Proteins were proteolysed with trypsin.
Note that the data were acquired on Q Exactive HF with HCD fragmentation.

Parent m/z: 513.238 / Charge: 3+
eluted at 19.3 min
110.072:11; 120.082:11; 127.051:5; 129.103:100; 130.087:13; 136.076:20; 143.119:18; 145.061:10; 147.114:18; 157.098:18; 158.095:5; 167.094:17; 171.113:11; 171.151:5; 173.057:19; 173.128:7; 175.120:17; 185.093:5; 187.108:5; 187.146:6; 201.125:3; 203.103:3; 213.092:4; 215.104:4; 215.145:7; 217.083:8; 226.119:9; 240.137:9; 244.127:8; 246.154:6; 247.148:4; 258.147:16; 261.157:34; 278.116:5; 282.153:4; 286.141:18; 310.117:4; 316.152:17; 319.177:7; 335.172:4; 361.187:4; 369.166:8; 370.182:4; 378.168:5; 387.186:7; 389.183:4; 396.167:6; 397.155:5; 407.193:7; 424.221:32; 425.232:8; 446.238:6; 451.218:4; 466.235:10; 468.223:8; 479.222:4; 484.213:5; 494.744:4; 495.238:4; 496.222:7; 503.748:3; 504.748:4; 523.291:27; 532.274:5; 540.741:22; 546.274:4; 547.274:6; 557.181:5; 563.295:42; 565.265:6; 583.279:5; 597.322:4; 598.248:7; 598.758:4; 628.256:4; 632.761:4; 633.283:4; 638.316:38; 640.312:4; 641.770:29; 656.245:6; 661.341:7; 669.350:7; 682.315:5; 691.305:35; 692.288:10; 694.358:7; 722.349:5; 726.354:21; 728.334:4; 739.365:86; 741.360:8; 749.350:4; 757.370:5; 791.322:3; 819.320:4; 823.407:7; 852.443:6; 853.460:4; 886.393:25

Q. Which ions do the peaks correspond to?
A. y1 +R (175.120), y3 +SG (319.177), y4 +F (466.235), y5 +P (563.295), y5²⁺ (282.153), y6 +Y (726.354), y7 +C(cam) (886.393), y8²⁺ +H(cam) (540.741), y9²⁺ +D (598.248), y10²⁺ +S (641.770), y11²⁺ +V (691.305), b2 +GV (157.098), y1-NH3 (158.095), y5-NH3 (546.274), y10-H2O²⁺ (632.761), a2 (129.103), internal-PFSG (389.183), internal-SDH(cam)C(cam) (557.181), immonium H (110.072), immonium F (120.082), immonium Y (136.076)

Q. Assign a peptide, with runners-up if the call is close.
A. GVVSDH(cam)C(cam)YPFSGR
Posterior probability: 90%